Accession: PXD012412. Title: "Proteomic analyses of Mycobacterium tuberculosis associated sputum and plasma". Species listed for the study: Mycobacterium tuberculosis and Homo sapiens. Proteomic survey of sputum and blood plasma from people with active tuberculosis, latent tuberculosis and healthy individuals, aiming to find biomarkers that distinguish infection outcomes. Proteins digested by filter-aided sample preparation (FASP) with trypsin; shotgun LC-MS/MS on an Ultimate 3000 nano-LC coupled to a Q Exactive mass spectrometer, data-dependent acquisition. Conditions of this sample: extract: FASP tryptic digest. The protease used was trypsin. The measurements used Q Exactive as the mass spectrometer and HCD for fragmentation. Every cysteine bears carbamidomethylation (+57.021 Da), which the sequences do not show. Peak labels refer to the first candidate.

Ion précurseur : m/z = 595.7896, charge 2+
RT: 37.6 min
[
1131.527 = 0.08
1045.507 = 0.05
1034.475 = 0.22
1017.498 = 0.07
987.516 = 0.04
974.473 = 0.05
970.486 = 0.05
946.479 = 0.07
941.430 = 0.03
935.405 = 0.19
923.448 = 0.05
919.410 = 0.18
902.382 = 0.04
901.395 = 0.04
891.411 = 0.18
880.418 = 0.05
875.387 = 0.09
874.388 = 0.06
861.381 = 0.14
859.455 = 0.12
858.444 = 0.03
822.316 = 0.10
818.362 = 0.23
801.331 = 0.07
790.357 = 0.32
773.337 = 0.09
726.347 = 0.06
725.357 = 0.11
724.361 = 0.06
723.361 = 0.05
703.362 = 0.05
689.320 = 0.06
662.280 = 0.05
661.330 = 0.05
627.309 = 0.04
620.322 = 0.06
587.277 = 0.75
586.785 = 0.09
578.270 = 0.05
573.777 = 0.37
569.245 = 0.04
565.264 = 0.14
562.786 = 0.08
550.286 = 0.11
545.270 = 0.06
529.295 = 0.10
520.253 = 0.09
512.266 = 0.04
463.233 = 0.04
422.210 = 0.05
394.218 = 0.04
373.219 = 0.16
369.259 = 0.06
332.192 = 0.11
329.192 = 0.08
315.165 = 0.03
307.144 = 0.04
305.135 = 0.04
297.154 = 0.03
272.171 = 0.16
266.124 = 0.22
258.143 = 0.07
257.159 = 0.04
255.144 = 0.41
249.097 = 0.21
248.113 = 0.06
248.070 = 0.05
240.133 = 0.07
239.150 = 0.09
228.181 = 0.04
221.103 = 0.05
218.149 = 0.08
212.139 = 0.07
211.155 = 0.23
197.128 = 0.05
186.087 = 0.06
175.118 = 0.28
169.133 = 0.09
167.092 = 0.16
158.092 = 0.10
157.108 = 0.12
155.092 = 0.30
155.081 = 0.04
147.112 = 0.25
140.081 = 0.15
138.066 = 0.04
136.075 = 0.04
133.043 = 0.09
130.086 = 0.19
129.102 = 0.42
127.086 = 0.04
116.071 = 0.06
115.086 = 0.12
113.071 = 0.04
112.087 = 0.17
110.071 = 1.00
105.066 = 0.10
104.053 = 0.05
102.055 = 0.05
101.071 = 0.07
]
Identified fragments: 175.118 [y1 +R], 272.171 [y2 +P], 373.219 [y3 +T], 822.316 [y6 +CCE], 935.405 [y7 +L], 1034.475 [y8 +V], 369.259 [b3 +RVL], 529.295 [b4 +C], 689.320 [b5 +C], 818.362 [b6 +E], 919.410 [b7 +T], 157.108 [y1-H2O], 158.092 [y1-NH3], 255.144 [y2-NH3], 239.150 [b2-NH3], 512.266 [b4-NH3], 801.331 [b6-NH3], 901.395 [b7-H2O], 902.382 [b7-NH3], 228.181 [a2], 661.330 [a5], 891.411 [a7], 586.785 [precursor-H2O++], 587.277 [precursor-NH3++], 102.055 [Imm-E], 112.087 [Imm-R-NH3], 133.043 [Imm-C(cam)]
Top candidate: RVLCCETPR, 99%
Modifications: only the fixed ones; Elemental formula: C47H83N17O15S2; Monoisotopic mass: 1189.5696 Da; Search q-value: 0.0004; Protein: Mucin-5AC (MUC5AC, P98088); Taxon: Homo sapiens; Order taken from the database: none